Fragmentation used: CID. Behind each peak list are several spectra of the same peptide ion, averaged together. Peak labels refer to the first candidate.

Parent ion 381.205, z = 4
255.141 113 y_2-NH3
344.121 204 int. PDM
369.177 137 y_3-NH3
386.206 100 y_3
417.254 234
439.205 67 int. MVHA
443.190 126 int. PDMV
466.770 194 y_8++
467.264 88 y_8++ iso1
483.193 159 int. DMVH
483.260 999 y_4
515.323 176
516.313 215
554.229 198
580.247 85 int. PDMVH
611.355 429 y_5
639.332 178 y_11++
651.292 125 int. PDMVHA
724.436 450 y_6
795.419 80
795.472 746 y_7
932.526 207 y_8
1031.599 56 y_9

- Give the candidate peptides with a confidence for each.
  FPDMVHALKPNPR
Assignment confidence: 0.99